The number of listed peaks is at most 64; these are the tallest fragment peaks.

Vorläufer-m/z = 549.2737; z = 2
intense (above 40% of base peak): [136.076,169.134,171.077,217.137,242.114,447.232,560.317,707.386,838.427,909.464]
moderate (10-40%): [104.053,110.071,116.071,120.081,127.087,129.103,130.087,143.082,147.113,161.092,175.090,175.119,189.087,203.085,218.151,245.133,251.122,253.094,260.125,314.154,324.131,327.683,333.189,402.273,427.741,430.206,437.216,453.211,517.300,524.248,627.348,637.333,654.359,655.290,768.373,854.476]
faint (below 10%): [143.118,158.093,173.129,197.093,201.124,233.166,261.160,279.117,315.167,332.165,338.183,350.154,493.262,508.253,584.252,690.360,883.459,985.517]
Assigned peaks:
  175.119 y1 +R
  333.189 y3 +SA
  447.232 y4 +N
  560.317 y5 +I
  707.386 y6 +F
  838.427 y7 +M
  909.464 y8 +A
  189.087 b2 +ST
  260.125 b3 +A
  158.093 y1-NH3
  430.206 y4-NH3
  690.360 y6-NH3
  171.077 b2-H2O
  242.114 b3-H2O
  161.092 a2
  175.090 int AM-CO
  203.085 int AM
  233.166 int FI-CO
  251.122 int MF-CO
  261.160 int FI
  279.117 int MF
  315.167 int INS
  350.154 int AMF
  104.053 imm M
  120.081 imm F
Best hit: STAMFINSAR (almost certain)
Modified residues: none
Intensity explained: 48%
Bonds covered: 7 of 9
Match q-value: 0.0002
Probably co-isolated: IMSLHDAIAK, charge 2, m/z 549.80; its peaks: y1 147.113, y2 218.151, b2 245.133, b3 332.165, y4 402.273, y5 517.300, y6 654.359, b7 768.373, y8 854.476, y9 985.517

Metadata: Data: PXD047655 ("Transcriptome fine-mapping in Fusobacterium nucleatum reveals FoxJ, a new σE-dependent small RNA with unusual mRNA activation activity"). The sample material stems from Fusobacterium nucleatum subsp. nucleatum ATCC 23726. Recorded for this sample: strain: ATCC 23726; material: cells; genome: NZ_CP028109.1. Protease used: trypsin. Mass spectrometer: Orbitrap Fusion. Fragmentation method: HCD.